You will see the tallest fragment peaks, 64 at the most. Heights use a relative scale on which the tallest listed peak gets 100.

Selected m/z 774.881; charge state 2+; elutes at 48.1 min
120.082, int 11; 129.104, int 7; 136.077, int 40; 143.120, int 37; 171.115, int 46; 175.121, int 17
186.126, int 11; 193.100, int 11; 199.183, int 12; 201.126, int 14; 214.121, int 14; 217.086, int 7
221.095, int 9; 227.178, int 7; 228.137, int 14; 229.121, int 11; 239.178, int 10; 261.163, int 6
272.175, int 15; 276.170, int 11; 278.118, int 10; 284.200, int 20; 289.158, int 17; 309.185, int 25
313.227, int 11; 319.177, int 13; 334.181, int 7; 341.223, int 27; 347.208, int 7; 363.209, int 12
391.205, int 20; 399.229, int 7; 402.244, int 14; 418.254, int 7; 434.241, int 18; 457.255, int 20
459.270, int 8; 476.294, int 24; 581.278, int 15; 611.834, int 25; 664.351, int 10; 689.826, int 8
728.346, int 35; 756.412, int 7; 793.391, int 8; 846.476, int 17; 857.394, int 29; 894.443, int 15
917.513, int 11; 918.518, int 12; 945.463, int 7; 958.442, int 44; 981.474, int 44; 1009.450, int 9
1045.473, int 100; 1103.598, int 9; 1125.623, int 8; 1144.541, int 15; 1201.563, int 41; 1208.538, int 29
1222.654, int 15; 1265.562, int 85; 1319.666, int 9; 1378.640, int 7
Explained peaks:
mz,ion
175.121,y1 +R
276.170,y2 +T
347.208,y3 +A
434.241,y4 +S
581.278,y5 +M(+15.99)
728.346,y6 +F
857.394,y7 +E
958.442,y8 +T
1045.473,y9 +S
1208.538,y10 +Y
1265.562,y11 +G
1378.640,y12 +I
689.826,y12++
171.115,b2 +GL
284.200,b3 +I
341.223,b4 +G
664.351,y6-CH4SO
793.391,y7-CH4SO
894.443,y8-CH4SO
981.474,y9-CH4SO
1144.541,y10-CH4SO
1201.563,y11-CH4SO
143.120,a2
313.227,a4
193.100,int GY-CO
199.183,int LI-CO
221.095,int GY
227.178,int LI
334.181,int IGY
120.082,imm. F
136.077,imm. Y
Suggested sequence: GLIGYSTEFM(+15.99)SATR 99%
Explained intensity: 65% | Bond coverage: 12 of 13 | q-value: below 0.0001 | Protein match: Large ribosomal subunit assembly factor BipA (typA, A0AB35FWT7) | Position in protein: 451-464 | Order taken from the database: G1-L2

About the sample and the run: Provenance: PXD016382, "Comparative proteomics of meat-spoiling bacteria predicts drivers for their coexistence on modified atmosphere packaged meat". Sample conditions: material: bacterial cells; medium: meat simulation medium; time: exponential growth phase. Digest: trypsin. Fragmentation was carried out by HCD, with Q Exactive HF-X as the instrument.